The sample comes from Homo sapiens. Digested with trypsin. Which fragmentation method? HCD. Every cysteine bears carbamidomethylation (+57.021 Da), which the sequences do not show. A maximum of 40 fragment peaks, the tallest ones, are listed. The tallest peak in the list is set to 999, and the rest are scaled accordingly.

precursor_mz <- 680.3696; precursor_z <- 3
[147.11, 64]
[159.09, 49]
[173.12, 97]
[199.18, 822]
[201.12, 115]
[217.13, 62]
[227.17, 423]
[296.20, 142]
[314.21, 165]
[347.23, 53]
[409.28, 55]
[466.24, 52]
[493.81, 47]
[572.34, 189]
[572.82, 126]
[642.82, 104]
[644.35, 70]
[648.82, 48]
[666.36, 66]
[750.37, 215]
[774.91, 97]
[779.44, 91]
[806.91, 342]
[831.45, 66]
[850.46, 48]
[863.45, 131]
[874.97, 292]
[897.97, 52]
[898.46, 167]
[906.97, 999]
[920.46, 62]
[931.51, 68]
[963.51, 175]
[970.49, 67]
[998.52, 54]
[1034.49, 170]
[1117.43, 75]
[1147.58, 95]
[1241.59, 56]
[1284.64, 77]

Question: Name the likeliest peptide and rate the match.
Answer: ILSILSQHINSNM[+15.9949]PQSLK
Reliability: 0.99

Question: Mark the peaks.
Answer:
| m/z | ion |
|---|---|
| 347.23 | y3+ |
| 572.34 | y5+ |
| 920.46 | y8+ |
| 1034.49 | y9+ |
| 1147.58 | y10+ |
| 1284.64 | y11+ |
| 642.82 | y11++ |
| 750.37 | y13++ |
| 806.91 | y14++ |
| 863.45 | y15++ |
| 906.97 | y16++ |
| 963.51 | y17++ |
| 314.21 | b3+ |
| 970.49 | y9-CH4SO+ |
| 774.91 | y14-CH4SO++ |
| 831.45 | y15-CH4SO++ |
| 874.97 | y16-CH4SO++ |
| 897.97 | y16-H2O++ |
| 898.46 | y16-NH3++ |
| 931.51 | y17-CH4SO++ |
| 296.20 | b3-H2O+ |
| 409.28 | b4-H2O+ |
| 466.24 | internal LSQH |